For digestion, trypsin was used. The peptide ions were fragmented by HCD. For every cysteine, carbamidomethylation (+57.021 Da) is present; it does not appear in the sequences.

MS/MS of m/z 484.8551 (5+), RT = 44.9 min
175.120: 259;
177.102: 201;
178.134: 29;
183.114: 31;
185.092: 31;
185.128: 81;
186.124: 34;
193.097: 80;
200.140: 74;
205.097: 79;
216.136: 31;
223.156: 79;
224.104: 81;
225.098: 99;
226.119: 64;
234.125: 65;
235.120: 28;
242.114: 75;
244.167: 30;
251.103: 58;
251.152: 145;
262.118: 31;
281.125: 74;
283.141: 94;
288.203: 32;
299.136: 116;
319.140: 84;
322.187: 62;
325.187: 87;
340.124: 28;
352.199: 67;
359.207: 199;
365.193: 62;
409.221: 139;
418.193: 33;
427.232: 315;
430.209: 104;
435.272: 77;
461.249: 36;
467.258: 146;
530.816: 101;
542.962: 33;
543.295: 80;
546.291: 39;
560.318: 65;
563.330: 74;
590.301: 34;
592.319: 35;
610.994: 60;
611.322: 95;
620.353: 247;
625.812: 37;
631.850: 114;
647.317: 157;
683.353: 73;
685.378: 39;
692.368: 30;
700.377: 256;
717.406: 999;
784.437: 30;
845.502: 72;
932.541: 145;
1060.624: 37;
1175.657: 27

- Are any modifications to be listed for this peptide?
  No reportable modification.

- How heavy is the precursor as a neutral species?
  Computed: 2419.239 Da. Method: (m/z − 1.00728) × 5.

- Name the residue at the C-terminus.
  R, arginine.

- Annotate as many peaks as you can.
  y1 175.120
y2 288.203
y3 435.272
y4 563.330
y5 620.353
y6 717.406
y6^2 359.207
y7 845.502
y8 932.541
y9 1060.624
y9^2 530.816
y10 1175.657
y11^2 631.850
y12^2 700.377
y12^3 467.258
y14^3 542.962
y16^3 610.994
b2 186.124
b5 427.232
b6 590.301
b7 647.317
b4-H2O 352.199
b5-H2O 409.221
int. GF-CO 177.102
int. PS 185.092
int. GF 205.097
int. KS 216.136
int. LH-CO 223.156
int. GPS-H2O 224.104
int. HS 225.098
int. FN-CO 234.125
int. GPS 242.114
int. LH 251.152
int. FN 262.118
int. PGQ 283.141
int. GPSG 299.136
int. GFN 319.140
int. HSD 340.124
int. NLH 365.193
int. SDKS 418.193
int. PGQF 430.209
int. PGQFI 543.295
y16^3 13C 611.322

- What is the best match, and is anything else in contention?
  KGPSGYGFNLHSDKSKPGQFIR
Reliability: very high, 99%

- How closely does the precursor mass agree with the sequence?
  Theoretical m/z 484.8552; mass error -0.2 ppm.

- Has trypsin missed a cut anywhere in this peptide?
  It contains 2, located after K1 and K14.

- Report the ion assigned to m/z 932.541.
  The m/z 932.541 peak is y8, meaning the last 8 residues (SKPGQFIR), charge 1+.

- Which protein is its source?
  Na(+)/H(+) exchange regulatory cofactor NHE-RF1 (NHERF1, O14745), residues 159 to 180.